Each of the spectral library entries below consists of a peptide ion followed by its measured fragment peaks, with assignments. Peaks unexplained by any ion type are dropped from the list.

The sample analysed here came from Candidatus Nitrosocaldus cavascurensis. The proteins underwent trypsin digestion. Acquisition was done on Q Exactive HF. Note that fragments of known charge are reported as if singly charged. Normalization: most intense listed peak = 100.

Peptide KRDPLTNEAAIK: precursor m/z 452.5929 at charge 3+
129.10 62 y1-H2O
130.09 63 y1-NH3
147.11 70 y1
192.11 34 b3-NH3^2
200.62 27 b3^2
260.20 17 y2
305.69 23 b5^2
331.23 17 y3
383.20 25 b3-NH3
386.17 19 internal NEAA
400.23 67 b3
402.27 40 y4
446.92 16 precursor-NH3^3
531.31 43 y5
548.79 19 b10^2
645.36 60 y6
746.40 88 y7
954.50 27 b8
1025.54 36 b9
1078.56 36 b10-H2O
1355.76 100 precursor
Probability: 99%

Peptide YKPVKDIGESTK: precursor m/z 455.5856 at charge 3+
129.10 100 y1-H2O
130.09 3 y1-NH3
136.08 12 Y immonium
147.11 6 y1
275.14 3 b2-NH3
292.16 5 b2
335.19 2 y3
430.23 2 y8-H2O^2
430.72 3 y8-NH3^2
488.77 3 y9^2
521.26 6 y5
601.34 3 y11^2
634.34 5 y6
749.37 14 y7
877.46 17 y8
976.53 3 y9
1073.58 37 y10
Probability: 99%

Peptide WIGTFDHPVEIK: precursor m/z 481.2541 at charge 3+
110.07 29 H immonium
120.08 27 F immonium
129.10 38 y1-H2O
130.09 28 y1-NH3
147.11 50 y1
159.08 8 internal GT
159.09 74 W immonium
197.13 8 internal PV
260.20 53 y2
272.18 100 a2
300.17 7 b2
326.17 22 internal PVE
371.23 9 y3-H2O
389.24 9 y3
439.25 8 internal PVEI
585.36 75 y5
704.41 10 y6-H2O
722.42 29 y6
837.45 25 y7
984.51 32 y8
1085.56 14 y9
1124.57 20 y10-H2O
1142.58 57 y10
1255.67 15 y11
Probability: 99%